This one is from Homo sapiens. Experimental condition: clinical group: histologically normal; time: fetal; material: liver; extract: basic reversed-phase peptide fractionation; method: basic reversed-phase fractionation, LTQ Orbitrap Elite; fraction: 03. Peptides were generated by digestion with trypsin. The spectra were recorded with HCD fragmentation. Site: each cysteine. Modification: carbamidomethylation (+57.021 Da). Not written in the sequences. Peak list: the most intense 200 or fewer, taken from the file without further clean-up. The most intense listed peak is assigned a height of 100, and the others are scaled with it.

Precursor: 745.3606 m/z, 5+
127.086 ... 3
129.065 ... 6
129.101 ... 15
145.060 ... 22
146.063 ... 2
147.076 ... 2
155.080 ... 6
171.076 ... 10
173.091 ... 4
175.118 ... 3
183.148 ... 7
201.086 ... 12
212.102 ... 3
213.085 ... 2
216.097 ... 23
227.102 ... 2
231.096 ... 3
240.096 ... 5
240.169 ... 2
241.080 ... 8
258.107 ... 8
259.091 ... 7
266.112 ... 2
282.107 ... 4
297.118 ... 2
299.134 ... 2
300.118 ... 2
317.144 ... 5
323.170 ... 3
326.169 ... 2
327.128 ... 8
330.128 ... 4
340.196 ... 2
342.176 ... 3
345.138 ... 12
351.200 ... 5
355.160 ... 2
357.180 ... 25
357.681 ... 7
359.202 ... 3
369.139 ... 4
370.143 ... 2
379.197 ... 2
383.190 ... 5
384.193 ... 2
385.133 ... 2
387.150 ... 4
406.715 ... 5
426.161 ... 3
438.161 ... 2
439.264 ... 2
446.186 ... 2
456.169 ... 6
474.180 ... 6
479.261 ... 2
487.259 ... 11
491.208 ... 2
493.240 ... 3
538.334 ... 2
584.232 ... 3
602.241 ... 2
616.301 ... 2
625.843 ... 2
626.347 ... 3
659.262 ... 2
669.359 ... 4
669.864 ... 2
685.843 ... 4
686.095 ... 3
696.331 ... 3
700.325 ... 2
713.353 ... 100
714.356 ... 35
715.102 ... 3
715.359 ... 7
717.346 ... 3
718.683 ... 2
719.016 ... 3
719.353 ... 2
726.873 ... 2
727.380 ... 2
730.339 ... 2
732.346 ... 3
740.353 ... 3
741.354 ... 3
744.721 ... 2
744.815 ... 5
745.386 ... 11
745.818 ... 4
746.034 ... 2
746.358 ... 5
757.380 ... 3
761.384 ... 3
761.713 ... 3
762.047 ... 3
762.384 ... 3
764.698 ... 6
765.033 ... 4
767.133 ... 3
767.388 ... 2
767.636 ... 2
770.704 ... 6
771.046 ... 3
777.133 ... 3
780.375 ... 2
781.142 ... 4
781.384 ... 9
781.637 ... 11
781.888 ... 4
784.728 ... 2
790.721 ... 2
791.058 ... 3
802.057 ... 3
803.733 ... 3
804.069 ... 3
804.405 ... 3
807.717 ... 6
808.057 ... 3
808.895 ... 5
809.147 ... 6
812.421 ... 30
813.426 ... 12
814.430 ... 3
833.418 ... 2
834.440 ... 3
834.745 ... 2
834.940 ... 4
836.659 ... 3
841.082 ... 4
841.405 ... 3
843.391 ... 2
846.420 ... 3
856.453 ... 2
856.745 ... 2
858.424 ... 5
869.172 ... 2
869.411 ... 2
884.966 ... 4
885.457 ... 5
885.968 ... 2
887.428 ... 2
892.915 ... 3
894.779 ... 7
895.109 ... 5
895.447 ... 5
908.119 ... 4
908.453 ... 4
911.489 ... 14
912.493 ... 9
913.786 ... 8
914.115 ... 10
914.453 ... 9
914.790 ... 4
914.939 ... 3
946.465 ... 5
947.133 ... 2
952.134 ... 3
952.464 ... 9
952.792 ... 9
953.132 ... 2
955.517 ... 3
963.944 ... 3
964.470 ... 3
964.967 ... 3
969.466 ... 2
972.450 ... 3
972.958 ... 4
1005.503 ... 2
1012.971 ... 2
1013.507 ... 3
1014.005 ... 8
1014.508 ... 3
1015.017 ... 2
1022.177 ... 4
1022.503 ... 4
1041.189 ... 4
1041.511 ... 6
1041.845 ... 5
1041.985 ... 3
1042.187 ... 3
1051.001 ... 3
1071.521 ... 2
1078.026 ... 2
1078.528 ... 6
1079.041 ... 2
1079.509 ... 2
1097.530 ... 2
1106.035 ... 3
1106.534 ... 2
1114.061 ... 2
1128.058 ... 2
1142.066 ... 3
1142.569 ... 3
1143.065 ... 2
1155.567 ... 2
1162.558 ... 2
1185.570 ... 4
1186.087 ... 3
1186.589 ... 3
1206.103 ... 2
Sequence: SGAEEQGPIDGPSKSGAEEQTSKDSPNKVVPEQPSR
Estimated probability: 99%
Other contenders: nothing close
Modifications: none
Calculated monoisotopic mass: 3721.7667 Da
Mass error: -0.0 ppm
Cleavages seen: 26 of 35
From protein: Trans-Golgi network integral membrane protein 2 (TGOLN2, O43493)
Residues the ladder does not order: S1-G2, P8-I9, P12-S13, G16-A17, E19-Q20, S22-K23, P26-K28, P34-S35
Ion assignments:
127.086	internal GP-CO
129.065	internal GA
145.060	b2+
146.063	b2+ 13C
155.080	internal GP
173.091	internal AE-CO
175.118	y1+
201.086	internal AE
212.102	internal PN
216.097	b3+
227.102	internal PE
231.096	internal EE-CO
240.096	internal EQ-H2O
241.080	internal EE-H2O
258.107	internal EQ
259.091	internal EE
282.107	internal DSP-H2O
299.134	internal SPN
300.118	internal DSP
317.144	a4+
326.169	internal PID
327.128	b4-H2O+
330.128	internal AEE
340.196	internal PNK
342.176	y3-NH3+
345.138	b4+
355.160	internal PEQ
357.180	y6++
357.681	y6++ 13C
359.202	y3+
369.139	internal EEQ-H2O
383.190	internal GPID
384.193	internal GPID 13C
387.150	internal EEQ
406.715	y7++
439.264	internal PNKV
446.186	a5+
456.169	b5-H2O+
474.180	b5+
487.259	y4+
538.334	internal PNKVV
584.232	b6-H2O+
602.241	b6+
616.301	y5+
625.843	y11++
626.347	y11++ 13C
659.262	b7+
669.359	y12++
669.864	y12++ 13C
696.331	y6-NH3+
713.353	y6+
714.356	y6+ 13C
715.359	y6+ 13C2
719.016	y19+++
719.353	y19+++ 13C
726.873	y13++
727.380	y13++ 13C
790.721	y22+++
791.058	y22+++ 13C
812.421	y7+
813.426	y7+ 13C
814.430	y7+ 13C2
833.418	y23+++
834.440	y15++
834.940	y15++ 13C
884.966	y16++
894.779	y25+++
895.109	y25+++ 13C
895.447	y25+++ 13C2
911.489	y8+
912.493	y8+ 13C
913.786	y26+++
914.115	y26+++ 13C
914.453	y26+++ 13C2
914.790	y26+++ 13C3
952.134	y27+++
952.464	y27+++ 13C
952.792	y27+++ 13C2
953.132	y27+++ 13C3
1013.507	y18++
1022.177	y29+++
1022.503	y29+++ 13C
1041.189	y30+++
1078.026	y19++
1078.528	y19++ 13C
1079.509	b32+++
1142.066	y21++
1142.569	y21++ 13C
1143.065	y21++ 13C2
1185.570	y22++